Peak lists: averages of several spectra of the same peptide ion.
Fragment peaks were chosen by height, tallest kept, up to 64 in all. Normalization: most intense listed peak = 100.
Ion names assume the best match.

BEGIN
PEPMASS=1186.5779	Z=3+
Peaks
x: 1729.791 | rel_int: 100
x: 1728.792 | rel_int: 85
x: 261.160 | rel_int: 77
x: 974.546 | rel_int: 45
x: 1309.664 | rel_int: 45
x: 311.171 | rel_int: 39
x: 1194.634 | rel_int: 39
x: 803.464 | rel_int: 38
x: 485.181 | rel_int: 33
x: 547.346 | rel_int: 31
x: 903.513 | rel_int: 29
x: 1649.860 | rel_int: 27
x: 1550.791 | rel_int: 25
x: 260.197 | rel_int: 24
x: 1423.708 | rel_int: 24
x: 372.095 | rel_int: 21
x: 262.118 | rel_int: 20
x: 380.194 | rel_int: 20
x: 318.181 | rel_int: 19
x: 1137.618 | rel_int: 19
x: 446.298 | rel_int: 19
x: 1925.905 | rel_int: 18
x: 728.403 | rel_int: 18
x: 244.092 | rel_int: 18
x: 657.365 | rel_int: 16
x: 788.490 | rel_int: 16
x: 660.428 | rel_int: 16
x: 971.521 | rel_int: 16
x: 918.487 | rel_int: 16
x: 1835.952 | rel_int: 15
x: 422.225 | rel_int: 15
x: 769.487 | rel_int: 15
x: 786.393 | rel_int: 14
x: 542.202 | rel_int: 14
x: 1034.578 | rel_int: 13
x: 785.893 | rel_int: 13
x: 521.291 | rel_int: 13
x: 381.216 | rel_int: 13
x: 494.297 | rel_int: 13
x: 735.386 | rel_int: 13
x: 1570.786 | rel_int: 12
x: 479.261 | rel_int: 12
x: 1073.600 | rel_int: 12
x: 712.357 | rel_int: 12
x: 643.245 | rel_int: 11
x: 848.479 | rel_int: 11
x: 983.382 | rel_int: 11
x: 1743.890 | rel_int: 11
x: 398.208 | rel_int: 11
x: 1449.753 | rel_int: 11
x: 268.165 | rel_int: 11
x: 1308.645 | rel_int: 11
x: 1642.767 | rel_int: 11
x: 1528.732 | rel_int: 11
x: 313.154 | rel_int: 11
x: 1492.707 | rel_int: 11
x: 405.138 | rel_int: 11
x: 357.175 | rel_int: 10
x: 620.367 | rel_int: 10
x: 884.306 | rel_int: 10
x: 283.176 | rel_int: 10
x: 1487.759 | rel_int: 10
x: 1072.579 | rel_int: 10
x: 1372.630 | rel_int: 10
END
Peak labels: 803.464 -> y7; 918.487 -> y8; 1308.645 -> y11; 1528.732 -> y13; 1642.767 -> y14; 1925.905 -> y16
Putative IDs:
1. LGELALGQN(deam)MRVAFMPWNGYNFEDSILVSER 50%
2. LGELALGQNMRVAFMPWN(deam)GYNFEDSILVSER 5%
3. something else 45%
The fragments leave the site open.

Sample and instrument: The sample comes from Escherichia coli. Fragmentation = HCD.